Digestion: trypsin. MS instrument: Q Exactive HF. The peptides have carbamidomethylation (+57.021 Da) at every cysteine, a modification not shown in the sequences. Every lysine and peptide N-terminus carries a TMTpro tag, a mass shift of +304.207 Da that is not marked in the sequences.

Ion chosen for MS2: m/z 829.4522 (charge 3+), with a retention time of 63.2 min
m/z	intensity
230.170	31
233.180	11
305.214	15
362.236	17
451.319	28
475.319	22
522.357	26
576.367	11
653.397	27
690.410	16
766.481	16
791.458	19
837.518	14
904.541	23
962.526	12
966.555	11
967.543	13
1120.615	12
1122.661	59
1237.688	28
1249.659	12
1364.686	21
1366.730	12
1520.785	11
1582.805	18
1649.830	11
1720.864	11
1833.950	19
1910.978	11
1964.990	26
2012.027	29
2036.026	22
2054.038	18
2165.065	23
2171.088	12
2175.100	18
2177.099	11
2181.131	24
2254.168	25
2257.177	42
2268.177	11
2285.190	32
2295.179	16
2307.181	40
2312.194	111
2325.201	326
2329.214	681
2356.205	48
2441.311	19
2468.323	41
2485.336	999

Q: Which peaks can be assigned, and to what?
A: 305.214 = cleaved tag, 362.236 = b1, 451.319 = y1, 475.319 = b2, 522.357 = y2, 576.367 = b3, 653.397 = y3, 690.410 = b4, 766.481 = y4, 791.458 = b5, 837.518 = y5, 904.541 = b6, 966.555 = y6, 1120.615 = b8, 1122.661 = y7, 1237.688 = y8, 1249.659 = b9, 1364.686 = b10, 1366.730 = y9, 1520.785 = b11, 1582.805 = y11, 1649.830 = b12, 1720.864 = b13, 1833.950 = b14, 1910.978 = y14, 1964.990 = b15, 2012.027 = y15, 2036.026 = b16

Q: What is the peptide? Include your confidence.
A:
1. GITNTLSEEDREALMAK - firm